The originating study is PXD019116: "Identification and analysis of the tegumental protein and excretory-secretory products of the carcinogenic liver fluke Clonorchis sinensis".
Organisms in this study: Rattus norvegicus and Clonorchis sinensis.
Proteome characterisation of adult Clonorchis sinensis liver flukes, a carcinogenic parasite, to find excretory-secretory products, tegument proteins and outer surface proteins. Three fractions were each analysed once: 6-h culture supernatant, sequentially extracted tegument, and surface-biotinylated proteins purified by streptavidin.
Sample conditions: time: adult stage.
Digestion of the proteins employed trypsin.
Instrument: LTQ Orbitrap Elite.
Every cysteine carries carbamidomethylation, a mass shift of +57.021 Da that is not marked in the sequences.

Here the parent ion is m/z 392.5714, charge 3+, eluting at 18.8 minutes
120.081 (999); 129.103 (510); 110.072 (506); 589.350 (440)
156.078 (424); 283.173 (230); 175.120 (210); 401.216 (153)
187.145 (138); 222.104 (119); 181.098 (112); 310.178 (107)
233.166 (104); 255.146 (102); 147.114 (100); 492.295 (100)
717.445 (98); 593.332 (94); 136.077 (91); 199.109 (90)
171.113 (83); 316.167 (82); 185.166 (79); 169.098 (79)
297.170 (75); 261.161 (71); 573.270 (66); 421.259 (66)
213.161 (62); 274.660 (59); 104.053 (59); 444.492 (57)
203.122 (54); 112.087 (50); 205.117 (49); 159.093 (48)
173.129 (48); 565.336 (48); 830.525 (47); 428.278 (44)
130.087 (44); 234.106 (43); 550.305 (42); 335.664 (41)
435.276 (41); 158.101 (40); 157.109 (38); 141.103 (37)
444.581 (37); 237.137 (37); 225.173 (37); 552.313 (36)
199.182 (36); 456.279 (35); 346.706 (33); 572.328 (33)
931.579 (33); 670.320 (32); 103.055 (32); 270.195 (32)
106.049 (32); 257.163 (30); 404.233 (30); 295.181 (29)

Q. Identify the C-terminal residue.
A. Arginine, R.

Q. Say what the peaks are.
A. 175.120 = y1, 421.259 = y3, 492.295 = y4, 589.350 = y5, 295.181 = y5^2+, 717.445 = y6, 830.525 = y7, 931.579 = y8, 157.109 = y1-H2O, 257.163 = y2-NH3, 404.233 = y3-NH3, 572.328 = y5-NH3, 316.167 = int. PAF, 112.087 = immonium R-NH3, 120.081 = immonium F

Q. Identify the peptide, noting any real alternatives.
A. FPTLKPAFVR
Estimated probability: 99%
Competing matches: n/a

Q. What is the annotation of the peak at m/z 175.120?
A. At m/z 175.120 the ion is y1, which denotes the last residue (R), charge 1+.

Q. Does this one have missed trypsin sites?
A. It has none.